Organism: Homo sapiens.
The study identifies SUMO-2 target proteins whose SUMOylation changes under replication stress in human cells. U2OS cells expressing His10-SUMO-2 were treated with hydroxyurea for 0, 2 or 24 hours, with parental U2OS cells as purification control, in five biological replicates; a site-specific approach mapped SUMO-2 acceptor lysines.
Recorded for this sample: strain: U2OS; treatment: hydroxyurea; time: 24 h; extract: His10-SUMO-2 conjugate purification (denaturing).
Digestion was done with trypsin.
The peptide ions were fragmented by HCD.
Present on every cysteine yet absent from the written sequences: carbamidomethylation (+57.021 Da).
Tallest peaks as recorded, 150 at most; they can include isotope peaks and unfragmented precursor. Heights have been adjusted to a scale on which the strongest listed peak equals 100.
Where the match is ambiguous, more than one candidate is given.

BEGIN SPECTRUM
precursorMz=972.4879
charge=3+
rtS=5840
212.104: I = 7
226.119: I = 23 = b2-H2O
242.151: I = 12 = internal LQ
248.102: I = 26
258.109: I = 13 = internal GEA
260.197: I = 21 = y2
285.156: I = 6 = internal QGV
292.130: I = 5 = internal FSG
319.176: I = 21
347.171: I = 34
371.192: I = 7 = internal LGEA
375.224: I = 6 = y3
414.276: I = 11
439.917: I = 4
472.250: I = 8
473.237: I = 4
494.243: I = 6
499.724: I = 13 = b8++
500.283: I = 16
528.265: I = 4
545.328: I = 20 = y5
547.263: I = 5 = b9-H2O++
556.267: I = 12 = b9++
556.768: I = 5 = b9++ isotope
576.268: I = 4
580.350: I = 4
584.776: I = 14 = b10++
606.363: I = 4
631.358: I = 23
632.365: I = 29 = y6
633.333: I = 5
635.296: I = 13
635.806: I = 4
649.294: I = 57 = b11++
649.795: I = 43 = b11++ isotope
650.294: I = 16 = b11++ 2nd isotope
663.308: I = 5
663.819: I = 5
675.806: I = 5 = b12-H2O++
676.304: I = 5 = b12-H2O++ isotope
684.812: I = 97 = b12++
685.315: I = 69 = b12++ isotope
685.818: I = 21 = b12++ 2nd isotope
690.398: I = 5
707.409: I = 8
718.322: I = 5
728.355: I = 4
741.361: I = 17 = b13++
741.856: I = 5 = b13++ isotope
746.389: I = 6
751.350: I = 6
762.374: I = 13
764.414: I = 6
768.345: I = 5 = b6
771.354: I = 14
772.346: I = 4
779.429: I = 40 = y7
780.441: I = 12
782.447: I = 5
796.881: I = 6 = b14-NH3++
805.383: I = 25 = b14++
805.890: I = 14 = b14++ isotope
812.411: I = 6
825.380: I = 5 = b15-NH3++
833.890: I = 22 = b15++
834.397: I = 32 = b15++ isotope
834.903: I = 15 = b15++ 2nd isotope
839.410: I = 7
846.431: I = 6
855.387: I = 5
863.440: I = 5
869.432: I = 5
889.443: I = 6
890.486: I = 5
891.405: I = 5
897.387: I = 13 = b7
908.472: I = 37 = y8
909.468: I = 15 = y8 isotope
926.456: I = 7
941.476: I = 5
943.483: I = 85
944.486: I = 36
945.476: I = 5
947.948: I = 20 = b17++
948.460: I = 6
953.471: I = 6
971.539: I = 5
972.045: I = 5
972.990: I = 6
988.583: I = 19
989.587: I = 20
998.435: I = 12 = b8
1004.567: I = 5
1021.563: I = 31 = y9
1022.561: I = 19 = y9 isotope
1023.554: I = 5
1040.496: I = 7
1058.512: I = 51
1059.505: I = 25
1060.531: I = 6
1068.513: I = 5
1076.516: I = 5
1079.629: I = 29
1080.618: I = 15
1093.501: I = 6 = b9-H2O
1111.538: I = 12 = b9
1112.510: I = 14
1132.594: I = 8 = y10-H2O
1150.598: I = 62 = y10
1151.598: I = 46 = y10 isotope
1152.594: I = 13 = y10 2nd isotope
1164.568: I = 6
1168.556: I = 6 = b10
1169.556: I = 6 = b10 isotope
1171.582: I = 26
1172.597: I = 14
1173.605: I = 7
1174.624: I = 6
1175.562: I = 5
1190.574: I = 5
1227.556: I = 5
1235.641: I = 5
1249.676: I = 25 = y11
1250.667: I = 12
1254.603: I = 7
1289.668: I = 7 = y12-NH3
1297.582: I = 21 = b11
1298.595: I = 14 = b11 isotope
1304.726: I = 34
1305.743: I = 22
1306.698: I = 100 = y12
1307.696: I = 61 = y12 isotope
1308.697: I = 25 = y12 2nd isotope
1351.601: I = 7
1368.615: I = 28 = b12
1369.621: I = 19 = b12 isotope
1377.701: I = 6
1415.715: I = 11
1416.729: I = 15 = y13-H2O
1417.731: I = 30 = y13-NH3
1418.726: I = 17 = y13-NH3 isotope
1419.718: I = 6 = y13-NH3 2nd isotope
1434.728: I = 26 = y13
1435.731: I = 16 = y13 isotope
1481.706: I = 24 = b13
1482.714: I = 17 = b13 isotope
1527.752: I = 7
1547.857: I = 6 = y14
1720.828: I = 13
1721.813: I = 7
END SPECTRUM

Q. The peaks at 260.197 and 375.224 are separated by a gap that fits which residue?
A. Taking the difference yields 115.027, in agreement with aspartate (D), residue mass 115.027.

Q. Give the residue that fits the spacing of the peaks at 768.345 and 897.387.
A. A difference of 129.042 is observed; it matches glutamate (E), residue mass 129.043.

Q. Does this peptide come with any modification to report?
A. Yes: carbamylation on the N-terminus.

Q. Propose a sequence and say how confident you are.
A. (+43.01)-SISHYHETLGEALQGVELEFSGLDIK (almost certain, 99%)